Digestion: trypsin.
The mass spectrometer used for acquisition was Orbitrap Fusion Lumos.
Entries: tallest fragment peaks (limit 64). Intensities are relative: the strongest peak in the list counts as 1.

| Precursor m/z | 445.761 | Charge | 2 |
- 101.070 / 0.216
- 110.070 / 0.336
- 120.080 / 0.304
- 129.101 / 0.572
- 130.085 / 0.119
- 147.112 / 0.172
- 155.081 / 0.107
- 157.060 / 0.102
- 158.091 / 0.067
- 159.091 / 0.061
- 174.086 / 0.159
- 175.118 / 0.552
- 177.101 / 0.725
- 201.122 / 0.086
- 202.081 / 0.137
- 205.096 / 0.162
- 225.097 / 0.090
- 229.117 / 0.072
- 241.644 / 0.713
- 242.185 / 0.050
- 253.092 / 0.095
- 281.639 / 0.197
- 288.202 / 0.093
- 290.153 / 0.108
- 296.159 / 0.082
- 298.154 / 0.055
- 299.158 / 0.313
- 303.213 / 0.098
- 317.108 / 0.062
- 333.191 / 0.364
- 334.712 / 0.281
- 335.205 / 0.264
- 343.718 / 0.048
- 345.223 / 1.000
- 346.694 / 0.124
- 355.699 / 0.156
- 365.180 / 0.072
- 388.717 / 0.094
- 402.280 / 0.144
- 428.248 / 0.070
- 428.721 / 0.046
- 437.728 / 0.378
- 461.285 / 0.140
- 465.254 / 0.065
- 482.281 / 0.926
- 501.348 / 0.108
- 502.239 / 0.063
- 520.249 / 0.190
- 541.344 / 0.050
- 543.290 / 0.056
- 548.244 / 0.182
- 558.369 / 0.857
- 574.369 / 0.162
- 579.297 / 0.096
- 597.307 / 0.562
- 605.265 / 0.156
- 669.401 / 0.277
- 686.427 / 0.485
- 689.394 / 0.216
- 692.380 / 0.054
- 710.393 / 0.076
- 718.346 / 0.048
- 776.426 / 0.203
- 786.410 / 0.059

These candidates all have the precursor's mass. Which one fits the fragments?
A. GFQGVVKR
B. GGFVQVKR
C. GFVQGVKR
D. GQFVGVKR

A fits best. Matches among the b and y ions: 8 for A, 3 for B, 6 for C and 4 for D.

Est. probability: 99%
Matched peaks:
m/z 175.118: y1
m/z 303.213: y2
m/z 402.280: y3
m/z 501.348: y4
m/z 558.369: y5
m/z 686.427: y6
m/z 343.718: y6++
m/z 205.096: b2
m/z 158.091: y1-NH3
m/z 541.344: y5-NH3
m/z 669.401: y6-NH3
m/z 335.205: y6-NH3++
m/z 177.101: a2
m/z 101.070: imm Q
m/z 120.080: imm F